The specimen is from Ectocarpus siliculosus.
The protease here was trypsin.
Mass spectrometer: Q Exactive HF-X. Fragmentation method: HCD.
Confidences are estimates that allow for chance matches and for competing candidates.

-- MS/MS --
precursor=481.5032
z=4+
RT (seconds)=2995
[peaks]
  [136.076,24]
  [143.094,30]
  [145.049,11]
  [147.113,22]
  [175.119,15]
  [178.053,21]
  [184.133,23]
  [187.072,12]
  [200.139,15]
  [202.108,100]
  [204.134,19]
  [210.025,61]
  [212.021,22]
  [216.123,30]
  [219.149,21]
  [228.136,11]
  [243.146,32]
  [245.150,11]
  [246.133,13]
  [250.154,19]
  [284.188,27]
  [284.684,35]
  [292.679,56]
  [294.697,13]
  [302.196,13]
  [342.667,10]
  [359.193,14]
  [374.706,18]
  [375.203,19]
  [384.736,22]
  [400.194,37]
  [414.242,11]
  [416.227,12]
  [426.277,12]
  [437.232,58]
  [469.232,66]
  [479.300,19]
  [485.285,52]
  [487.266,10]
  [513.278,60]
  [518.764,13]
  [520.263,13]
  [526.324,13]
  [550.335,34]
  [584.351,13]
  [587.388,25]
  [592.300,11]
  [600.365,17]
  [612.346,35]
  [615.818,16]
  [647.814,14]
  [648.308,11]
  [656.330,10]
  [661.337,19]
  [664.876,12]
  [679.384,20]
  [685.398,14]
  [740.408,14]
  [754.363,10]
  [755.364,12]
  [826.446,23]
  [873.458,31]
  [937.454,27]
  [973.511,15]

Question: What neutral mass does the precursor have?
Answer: 1921.984 Da, from (m/z − 1.00728) × 4.

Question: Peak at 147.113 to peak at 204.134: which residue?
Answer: Gap of 57.021 observed, consistent with residue mass 57.021 for glycine (G).

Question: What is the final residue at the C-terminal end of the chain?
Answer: Lysine, K.

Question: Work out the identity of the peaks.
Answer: 147.11: y1, 204.13: y2, 375.20: internal VQF, 400.19: b4, 437.23: y8-CH4SO^2, 469.23: y8^2, 485.29: a5, 513.28: b5, 518.76: y9^2, 584.35: a6, 592.30: y10^2, 612.35: b6, 615.82: b11^2, 647.81: y11-NH3^2, 656.33: y11^2, 740.41: b7, 873.46: y8-CH4SO, 937.45: y8

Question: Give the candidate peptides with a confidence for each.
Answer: AGRDIVQFVPM[+15.9949]RDFAGK [near certain]

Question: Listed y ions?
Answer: y1, y2, y8, y9, y10 and y11.

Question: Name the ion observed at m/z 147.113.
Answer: The ion observed at m/z 147.113 is y1. It represents the last residue (K), charge 1+.

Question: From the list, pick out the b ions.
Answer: b4, b5, b6, b7 and b11.